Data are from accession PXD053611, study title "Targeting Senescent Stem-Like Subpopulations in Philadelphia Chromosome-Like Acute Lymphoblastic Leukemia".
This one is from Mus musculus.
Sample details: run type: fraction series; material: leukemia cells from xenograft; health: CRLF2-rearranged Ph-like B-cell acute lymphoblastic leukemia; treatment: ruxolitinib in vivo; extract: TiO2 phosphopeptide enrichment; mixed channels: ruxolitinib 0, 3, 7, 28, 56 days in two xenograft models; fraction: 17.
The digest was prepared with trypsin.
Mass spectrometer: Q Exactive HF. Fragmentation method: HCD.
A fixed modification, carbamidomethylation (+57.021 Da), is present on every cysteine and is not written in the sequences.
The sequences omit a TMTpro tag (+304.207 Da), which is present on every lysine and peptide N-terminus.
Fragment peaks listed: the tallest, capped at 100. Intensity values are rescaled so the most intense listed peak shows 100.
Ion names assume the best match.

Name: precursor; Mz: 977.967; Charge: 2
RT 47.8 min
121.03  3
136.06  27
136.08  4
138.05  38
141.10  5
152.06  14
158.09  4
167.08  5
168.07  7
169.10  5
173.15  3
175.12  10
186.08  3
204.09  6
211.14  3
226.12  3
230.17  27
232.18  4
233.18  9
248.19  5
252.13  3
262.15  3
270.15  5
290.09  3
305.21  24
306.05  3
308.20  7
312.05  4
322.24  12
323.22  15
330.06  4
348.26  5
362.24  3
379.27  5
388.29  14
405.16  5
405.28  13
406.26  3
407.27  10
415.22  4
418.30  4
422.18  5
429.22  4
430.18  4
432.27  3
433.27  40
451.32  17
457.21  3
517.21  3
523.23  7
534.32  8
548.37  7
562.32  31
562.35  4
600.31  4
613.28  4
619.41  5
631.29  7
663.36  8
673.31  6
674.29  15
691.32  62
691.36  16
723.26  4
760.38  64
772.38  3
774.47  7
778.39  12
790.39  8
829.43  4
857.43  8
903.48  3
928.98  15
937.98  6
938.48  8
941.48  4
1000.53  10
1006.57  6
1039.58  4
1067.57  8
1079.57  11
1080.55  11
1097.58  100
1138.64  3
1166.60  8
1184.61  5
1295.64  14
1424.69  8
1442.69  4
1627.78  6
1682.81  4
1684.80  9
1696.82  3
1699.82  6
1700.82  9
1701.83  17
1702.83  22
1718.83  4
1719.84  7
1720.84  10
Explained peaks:
  141.10 internal PA-28
  158.09 y1-17
  169.10 internal PA
  175.12 y1
  211.14 internal PL
  252.13 internal PAT-18
  262.15 y2
  270.15 internal PAT
  305.21 intact tag
  308.20 internal PPL
  405.16 y3-17
  405.28 a1
  407.27 internal PPLV
  422.18 y3
  430.18 internal PATC
  433.27 b1
  517.21 internal PATCS
  523.23 y4
  534.32 a2
  562.32 b2
  663.36 a3
  673.31 y6-18
  674.29 y6-17
  691.32 y6
  691.36 b3
  760.38 b4-98
  772.38 y7-18
  790.39 y7
  857.43 b5-98
  903.48 y8
  928.98 precursor-98^2
  1000.53 y9
  1067.57 b7-98
  1079.57 y10-18
  1080.55 y10-17
  1097.58 y10
  1166.60 y11-98
  1295.64 y12-98
  1424.69 y13-98
What it could be:
1. QEES[+79.9663]PPLVPATCSR	very high, 99%
Formula: C73[13C]7H133N20[15N]2O30PS; Calculated mass: 1953.9192 Da; Intensity explained: 55%; Cleavages seen: 12 of 13; Species: Mus musculus; Measured neutral mass: 1953.919 Da